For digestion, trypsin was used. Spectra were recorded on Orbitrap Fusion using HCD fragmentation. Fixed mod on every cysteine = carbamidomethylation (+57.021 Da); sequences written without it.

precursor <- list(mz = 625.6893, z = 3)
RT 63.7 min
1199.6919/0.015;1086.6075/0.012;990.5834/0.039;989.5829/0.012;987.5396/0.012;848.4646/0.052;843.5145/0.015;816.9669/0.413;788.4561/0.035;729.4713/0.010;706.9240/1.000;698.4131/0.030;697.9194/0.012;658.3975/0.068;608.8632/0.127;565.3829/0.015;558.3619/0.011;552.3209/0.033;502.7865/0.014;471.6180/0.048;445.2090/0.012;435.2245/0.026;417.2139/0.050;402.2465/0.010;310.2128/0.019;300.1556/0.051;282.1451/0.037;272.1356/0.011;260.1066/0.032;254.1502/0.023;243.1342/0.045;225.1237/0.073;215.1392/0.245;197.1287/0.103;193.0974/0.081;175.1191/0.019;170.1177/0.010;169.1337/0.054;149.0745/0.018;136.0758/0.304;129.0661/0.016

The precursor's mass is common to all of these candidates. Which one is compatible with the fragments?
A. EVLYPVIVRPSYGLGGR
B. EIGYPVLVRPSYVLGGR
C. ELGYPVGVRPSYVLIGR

EIGYPVLVRPSYVLGGR, candidate B. The b and y ion matches total 2 for A, 12 for B and 8 for C.

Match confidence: near certain
Fragment annotation: 136.0758 = Y immonium; 169.1337 = internal-PV-28; 175.1191 = y1; 197.1287 = internal-PV; 215.1392 = a2; 225.1237 = b2-18; 243.1342 = b2; 272.1356 = y3-17; 282.1451 = b3-18; 300.1556 = b3; 310.2128 = internal-PVL; 402.2465 = y4; 417.2139 = internal-GYPV; 445.2090 = b4-18; 502.7865 = y9^2; 552.3209 = y10^2; 565.3829 = internal-PVLVR; 608.8632 = y11^2; 658.3975 = y12^2; 697.9194 = y13-18^2; 698.4131 = y13-17^2; 706.9240 = y13^2; 788.4561 = y14^2; 816.9669 = y15^2; 848.4646 = y8; 987.5396 = y9-17; 1086.6075 = y10-17; 1199.6919 = y11-17